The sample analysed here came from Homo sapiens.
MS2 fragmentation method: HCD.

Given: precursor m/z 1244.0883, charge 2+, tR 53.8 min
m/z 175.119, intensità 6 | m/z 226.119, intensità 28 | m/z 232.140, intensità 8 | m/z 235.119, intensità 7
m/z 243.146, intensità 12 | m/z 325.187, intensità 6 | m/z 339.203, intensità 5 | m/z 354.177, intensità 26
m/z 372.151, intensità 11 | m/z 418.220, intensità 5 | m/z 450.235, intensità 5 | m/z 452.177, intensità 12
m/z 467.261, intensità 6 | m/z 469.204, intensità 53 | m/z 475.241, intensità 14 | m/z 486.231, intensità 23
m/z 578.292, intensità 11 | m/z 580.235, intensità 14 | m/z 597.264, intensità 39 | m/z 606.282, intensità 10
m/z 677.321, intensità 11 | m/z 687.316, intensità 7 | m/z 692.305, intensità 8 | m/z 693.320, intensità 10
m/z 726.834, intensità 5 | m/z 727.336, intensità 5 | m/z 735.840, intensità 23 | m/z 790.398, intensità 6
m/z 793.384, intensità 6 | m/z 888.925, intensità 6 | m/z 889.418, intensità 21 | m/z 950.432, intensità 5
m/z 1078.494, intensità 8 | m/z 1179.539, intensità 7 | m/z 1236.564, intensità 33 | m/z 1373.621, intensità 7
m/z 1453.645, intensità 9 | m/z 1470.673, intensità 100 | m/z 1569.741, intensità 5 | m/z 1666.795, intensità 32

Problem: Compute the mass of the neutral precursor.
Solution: 2486.162 Da, where the mass equals 2 times (m/z − 1.00728).

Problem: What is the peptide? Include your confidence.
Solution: (-17.03)-QLPQQDQPVPHGTQC(+57.02)LAMGWGR
Chance of being right: 99%

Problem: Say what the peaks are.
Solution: y1 at 175.119, y2 at 232.140, y3 at 418.220, y4 at 475.241, y5 at 606.282, y6 at 677.321, y7 at 790.398, y8 at 950.432, y9 at 1078.494, y10 at 1179.539, y11 at 1236.564, y12 at 1373.621, y12(2+) at 687.316, y13 at 1470.673, y13(2+) at 735.840, y14 at 1569.741, y15 at 1666.795, b4 at 450.235, b5 at 578.292, b6 at 693.320, y13-NH3 at 1453.645, y13-H2O(2+) at 726.834, y16-H2O(2+) at 888.925, y16-NH3(2+) at 889.418, internal-PQ at 226.119, internal-PH at 235.119, internal-QPV at 325.187, internal-LPQ at 339.203, internal-PQQ at 354.177, internal-QQD at 372.151, internal-LPQQ at 467.261, internal-PQQD at 469.204, internal-PQQDQ at 597.264, y13-H2O(2+) M+1 at 727.336

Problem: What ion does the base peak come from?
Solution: m/z 1470.673 is identified as y13, representing the last 13 residues (PHGTQCLAMGWGR), charge 1+.

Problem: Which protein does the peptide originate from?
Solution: Myeloblastin (PRTN3, P24158), residues 138 to 159.

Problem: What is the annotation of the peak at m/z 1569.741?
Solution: m/z 1569.741 is y14: the last 14 residues (VPHGTQCLAMGWGR), charge 1+.

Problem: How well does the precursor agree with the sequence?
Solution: Taking 1244.0864 as the calculated m/z, the error equals +1.5 ppm.